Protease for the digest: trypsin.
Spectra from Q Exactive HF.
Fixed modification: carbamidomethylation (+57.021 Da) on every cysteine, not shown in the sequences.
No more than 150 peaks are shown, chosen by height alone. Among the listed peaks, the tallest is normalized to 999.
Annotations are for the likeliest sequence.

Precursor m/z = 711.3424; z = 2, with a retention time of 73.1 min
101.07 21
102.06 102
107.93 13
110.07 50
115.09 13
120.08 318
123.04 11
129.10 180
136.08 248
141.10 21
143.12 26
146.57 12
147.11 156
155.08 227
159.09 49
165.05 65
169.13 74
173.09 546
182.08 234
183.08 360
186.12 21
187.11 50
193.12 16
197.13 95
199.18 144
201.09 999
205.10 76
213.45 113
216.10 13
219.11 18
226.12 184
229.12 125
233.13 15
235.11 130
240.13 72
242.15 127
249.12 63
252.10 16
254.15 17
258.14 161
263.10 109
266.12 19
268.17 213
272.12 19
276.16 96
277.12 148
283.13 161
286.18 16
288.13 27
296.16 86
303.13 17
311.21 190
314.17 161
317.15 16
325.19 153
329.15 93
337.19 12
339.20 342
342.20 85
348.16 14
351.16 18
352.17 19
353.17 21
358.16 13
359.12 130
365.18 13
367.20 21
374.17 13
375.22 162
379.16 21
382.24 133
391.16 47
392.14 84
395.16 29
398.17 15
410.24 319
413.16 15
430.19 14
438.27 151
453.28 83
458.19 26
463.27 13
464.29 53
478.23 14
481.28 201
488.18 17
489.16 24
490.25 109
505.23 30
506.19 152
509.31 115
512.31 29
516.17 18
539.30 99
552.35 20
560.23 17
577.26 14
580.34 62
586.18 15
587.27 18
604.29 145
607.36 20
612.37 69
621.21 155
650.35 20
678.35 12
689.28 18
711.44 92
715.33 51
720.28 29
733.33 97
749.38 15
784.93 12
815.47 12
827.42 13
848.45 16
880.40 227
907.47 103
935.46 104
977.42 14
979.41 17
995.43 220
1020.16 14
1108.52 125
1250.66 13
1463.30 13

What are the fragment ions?
147.11 y(1)+, 276.16 y(2)+, 375.22 y(3)+, 490.25 y(4)+, 604.29 y(5)+, 733.33 y(6)+, 880.40 y(7)+, 995.43 y(8)+, 1108.52 y(9)+, 201.09 b(2)+, 314.17 b(3)+, 129.10 y(1)-H2O+, 258.14 y(2)-H2O+, 587.27 y(5)-NH3+, 715.33 y(6)-H2O+, 977.42 y(8)-H2O+, 183.08 b(2)-H2O+, 296.16 b(3)-H2O+, 102.06 a(1)+, 173.09 a(2)+, 286.18 a(3)+, 329.15 internal NDV, 342.20 internal ILD, 359.12 internal END, 391.16 internal FEN, 392.14 internal DFE, 458.19 internal ENDV, 505.23 internal LDFE, 506.19 internal DFEN, 120.08 Imm-F

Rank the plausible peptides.
EAILDFENDVEK
Probability: 99%

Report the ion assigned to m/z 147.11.
That peak, m/z 147.11, is y(1)+: the last residue (K), charge 1+.

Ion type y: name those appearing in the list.
y1, y2, y3, y4, y5, y6, y7, y8 and y9.

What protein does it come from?
3-hydroxyanthranilate 3,4-dioxygenase (BNA1, P47096), residues 149 to 160.